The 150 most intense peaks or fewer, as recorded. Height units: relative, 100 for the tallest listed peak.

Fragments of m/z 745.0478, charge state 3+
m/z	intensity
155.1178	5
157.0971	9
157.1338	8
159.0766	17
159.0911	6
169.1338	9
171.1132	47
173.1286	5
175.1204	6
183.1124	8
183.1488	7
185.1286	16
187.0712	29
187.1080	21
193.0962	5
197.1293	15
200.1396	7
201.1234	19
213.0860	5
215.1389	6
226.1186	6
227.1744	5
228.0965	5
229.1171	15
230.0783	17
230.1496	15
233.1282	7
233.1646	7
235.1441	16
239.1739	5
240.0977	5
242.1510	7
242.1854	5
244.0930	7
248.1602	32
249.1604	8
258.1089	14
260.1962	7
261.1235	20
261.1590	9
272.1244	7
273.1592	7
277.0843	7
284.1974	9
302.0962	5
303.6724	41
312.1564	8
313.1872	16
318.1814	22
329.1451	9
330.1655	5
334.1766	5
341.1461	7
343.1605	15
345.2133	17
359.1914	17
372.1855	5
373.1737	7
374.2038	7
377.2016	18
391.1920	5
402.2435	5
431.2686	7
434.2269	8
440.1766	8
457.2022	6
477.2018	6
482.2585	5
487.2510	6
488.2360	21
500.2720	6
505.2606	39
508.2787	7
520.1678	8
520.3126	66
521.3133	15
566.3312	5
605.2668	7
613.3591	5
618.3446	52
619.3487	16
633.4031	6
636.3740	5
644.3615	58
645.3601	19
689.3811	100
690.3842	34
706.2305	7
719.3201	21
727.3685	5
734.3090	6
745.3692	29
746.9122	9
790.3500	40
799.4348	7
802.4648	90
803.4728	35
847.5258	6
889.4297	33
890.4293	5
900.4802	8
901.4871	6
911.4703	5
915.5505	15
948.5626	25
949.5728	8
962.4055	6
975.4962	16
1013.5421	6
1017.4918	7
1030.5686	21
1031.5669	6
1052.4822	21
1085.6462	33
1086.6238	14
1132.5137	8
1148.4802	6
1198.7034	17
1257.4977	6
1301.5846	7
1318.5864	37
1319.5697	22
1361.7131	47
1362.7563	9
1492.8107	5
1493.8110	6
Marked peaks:
248.1602: y2 +TK
377.2016: y3 +E
505.2606: y4 +Q
618.3446: y5 +I
689.3811: y6 +A
802.4648: y7 +L
915.5505: y8 +I
1030.5686: y9 +D
171.1132: b2 +AV
284.1974: b3 +L
500.2720: b5 +DT
613.3591: b6 +L
889.4297: b8 +M[Oxidation]E
1017.4918: b9 +Q
1132.5137: b10 +D
1318.5864: b12 +AD
230.1496: y2-H2O
359.1914: y3-H2O
487.2510: y4-H2O
488.2360: y4-NH3
1013.5421: y9-NH3
482.2585: b5-H2O
302.0962: internal-DAD
312.1564: internal-LDT-H2O
313.1872: internal-AIQ
330.1655: internal-LDT
477.2018: internal-DTLM[Oxidation]
520.1678: internal-M[Oxidation]EQD
619.3487: y5 13C
690.3842: y6 13C
803.4728: y7 13C
890.4293: b8 13C
1031.5669: y9 13C
Best hit: AVLDTLM[Oxidation]EQDADILAIQETK - 99%
Modifications: oxidation on M7 | Formula: C95H161N23O36S | Calculated mass: 2232.1195 Da | Mass error: +0.9 ppm | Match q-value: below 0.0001 | Source protein: Exodeoxyribonuclease (smnA, Q9AIV4) | Location: 27-46 | Measured neutral mass: 2232.122 Da | Order not shown by the fragments: A1-V2, D4-T5, M7-E8, T19-K20

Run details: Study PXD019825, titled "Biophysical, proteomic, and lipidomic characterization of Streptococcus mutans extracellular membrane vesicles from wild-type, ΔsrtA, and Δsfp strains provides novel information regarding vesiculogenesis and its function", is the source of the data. Species of origin: Streptococcus mutans serotype C. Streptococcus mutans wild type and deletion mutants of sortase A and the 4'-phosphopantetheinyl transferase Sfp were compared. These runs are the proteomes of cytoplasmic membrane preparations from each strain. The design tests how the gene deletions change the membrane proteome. Recorded for this sample: material: cytoplasmic membrane; medium: Terleckyj defined medium; genotype: wild type. Proteins were cut into peptides with trypsin. The instrument used was Q Exactive HF.